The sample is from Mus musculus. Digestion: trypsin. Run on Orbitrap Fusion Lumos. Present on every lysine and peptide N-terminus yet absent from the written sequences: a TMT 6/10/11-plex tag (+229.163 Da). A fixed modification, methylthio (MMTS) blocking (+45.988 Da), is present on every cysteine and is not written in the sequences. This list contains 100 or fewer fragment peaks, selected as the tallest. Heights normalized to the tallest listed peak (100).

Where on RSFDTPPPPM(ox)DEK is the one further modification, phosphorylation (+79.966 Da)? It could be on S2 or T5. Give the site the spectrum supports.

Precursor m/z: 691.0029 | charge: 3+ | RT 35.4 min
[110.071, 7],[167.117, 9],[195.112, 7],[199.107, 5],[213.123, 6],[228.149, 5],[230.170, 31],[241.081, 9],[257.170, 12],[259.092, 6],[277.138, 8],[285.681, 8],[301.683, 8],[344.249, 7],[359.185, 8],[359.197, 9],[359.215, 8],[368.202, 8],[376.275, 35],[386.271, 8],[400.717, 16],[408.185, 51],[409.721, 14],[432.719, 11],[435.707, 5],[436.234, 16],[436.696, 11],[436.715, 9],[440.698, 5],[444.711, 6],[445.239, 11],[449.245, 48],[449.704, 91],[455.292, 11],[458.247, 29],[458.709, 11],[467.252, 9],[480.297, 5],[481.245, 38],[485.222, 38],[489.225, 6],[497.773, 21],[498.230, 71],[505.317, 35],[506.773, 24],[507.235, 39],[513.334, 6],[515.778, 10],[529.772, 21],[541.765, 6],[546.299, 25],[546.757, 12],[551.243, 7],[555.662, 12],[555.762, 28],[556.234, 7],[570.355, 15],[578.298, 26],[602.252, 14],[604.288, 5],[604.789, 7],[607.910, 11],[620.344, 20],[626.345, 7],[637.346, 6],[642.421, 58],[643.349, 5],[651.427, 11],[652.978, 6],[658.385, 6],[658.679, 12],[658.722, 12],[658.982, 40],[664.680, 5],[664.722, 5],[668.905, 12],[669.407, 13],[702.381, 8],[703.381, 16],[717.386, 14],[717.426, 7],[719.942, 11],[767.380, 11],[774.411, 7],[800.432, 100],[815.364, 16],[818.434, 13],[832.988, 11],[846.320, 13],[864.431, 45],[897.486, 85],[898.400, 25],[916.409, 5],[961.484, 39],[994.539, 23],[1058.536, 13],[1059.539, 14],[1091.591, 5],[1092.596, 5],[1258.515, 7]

b(2)^2 at 277.138, b(4)^2 at 408.185 and b(4) at 815.364 will fit S2 but will not fit T5. It sits on S2: RS(ph)FDTPPPPM(ox)DEK.

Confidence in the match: almost certain
Interpreted peaks:
- 800.432: y(5)-64
- 449.704: b(5)-18^2
- 897.486: y(6)-64
- 498.230: b(6)-18^2
- 408.185: b(4)^2
- 449.245: y(6)-64^2
- 864.431: y(5)
- 961.484: y(6)
- 507.235: b(6)^2
- 481.245: y(6)^2
- 505.317: y(2)
- 376.275: y(1)
- 230.170: intact tag
- 458.247: b(6)-98^2
- 555.762: b(7)^2
- 578.298: y(8)^2
- 546.299: y(8)-64^2
- 898.400: b(5)-18
- 506.773: b(7)-98^2
- 994.539: y(7)-64
- 497.773: y(7)-64^2
- 529.772: y(7)^2
- 620.344: y(3)
- 703.381: y(4)-64
- 400.717: y(5)-64^2
- 815.364: b(4)
- 409.721: b(5)-98^2
- 717.386: b(4)-98
- 1059.539: y(7)+i
- 1058.536: y(7)
- 818.434: b(5)-98
- 546.757: b(7)-18^2
- 767.380: y(4)
- 432.719: y(5)^2
- 455.292: b(2)-98
- 458.709: b(5)^2
- 167.117: PP-28 internal
- 359.197: b(4)-98^2
- 301.683: b(3)-98^2
- 386.271: b(1)
- 277.138: b(2)^2
- 604.789: b(8)^2+i
- 195.112: PP internal
- 1092.596: y(8)-64+i
- 199.107: TP internal
- 604.288: b(8)^2
- 916.409: b(5)
- 228.149: b(2)-98^2
- 1091.591: y(8)-64